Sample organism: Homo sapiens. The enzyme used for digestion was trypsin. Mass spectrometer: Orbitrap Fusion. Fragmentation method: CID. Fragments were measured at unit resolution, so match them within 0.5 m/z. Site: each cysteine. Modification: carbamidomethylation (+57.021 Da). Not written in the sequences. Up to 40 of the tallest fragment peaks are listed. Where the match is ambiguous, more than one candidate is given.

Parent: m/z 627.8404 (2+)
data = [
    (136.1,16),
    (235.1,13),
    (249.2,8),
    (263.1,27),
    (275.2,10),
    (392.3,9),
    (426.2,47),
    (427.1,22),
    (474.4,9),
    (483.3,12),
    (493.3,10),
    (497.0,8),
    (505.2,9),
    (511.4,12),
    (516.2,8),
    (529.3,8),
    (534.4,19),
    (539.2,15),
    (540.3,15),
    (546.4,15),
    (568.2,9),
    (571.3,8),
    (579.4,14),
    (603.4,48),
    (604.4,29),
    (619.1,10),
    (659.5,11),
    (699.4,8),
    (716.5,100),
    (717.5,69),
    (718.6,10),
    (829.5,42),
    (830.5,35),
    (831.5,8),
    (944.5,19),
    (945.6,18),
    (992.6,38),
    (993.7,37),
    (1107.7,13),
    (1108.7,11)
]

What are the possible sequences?
FDYILSQIQK - 99%

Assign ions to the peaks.
mz,ion
136.1,Y immonium
235.1,a2
263.1,b2
275.2,y2
426.2,b3
497.0,y8(2+)
516.2,y4
539.2,b4
603.4,y5
619.1,precursor-H2O(2+)
699.4,y6-NH3
716.5,y6
829.5,y7
992.6,y8
1107.7,y9